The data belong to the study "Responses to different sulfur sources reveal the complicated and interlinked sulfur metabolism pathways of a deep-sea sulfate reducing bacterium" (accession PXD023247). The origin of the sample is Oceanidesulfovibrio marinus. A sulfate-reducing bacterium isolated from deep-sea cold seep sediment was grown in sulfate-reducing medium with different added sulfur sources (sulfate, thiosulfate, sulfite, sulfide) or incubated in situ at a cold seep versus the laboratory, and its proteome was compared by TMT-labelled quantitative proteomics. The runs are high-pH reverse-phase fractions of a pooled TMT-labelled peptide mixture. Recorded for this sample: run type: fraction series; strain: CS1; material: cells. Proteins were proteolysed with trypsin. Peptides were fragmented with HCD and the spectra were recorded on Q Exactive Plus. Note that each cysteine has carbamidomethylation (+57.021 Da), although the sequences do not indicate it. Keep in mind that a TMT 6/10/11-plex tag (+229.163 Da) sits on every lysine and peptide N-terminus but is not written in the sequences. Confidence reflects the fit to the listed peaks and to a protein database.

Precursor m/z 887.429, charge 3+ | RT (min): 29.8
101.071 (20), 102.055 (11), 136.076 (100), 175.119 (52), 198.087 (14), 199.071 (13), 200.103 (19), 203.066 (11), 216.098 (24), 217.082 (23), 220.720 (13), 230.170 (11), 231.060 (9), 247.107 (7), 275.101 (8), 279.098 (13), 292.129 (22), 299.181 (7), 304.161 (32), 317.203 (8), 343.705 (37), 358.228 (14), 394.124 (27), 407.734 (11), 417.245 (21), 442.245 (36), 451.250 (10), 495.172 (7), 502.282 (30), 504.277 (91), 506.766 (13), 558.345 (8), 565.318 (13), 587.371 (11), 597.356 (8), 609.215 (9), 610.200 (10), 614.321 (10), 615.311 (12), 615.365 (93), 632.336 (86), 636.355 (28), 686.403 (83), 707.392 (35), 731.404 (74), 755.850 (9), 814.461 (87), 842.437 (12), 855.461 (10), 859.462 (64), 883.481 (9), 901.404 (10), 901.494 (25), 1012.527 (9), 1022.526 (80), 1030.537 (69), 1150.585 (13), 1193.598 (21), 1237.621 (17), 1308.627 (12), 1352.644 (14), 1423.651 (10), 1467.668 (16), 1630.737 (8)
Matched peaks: 175.12 y1 +R; 304.16 y2 +E; 417.25 y3 +L; 504.28 y4 +S; 632.34 y5 +Q; 731.40 y6 +V; 859.46 y7 +Q; 1022.53 y8 +Y; 1150.59 y9 +Q; 1237.62 y10 +S; 1352.64 y11 +D; 1467.67 y12 +D; 1630.74 y13 +Y; 358.23 b1 +Q; 502.28 b3 +GS; 615.37 b4 +I; 686.40 b5 +A; 814.46 b6 +Q; 901.49 b7 +S; 1030.54 b8 +E; 1193.60 b9 +Y; 1308.63 b10 +D; 1423.65 b11 +D; 614.32 y5-18; 615.31 y5-17; 842.44 y7-17; 597.36 b4-18; 883.48 b7-18; 1012.53 b8-18; 587.37 a4; 198.09 internal QS-18; 199.07 internal SE-18; 200.10 internal AQ; 203.07 internal DS; 216.10 internal QS; 217.08 internal SE; 231.06 internal DD; 279.10 internal YD; 292.13 internal QY; 394.12 internal YDD; 495.17 internal SEYD; 101.07 immonium Q; 102.06 immonium E; 136.08 immonium Y; 230.17 cleaved tag
Interpretation: QGSIAQSEYDDSQYQVQSLER, probability 0.99
PTMs: only the fixed ones
Elemental formula: C109[13C]4H175N30[15N]O43
Share of listed intensity explained: 83%
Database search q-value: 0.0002
Protein match: Efflux RND transporter periplasmic adaptor subunit (DQK91_01460, A0A6P1ZQ27)
Residues: 145-165
Residues whose order the peaks leave open: G2-S3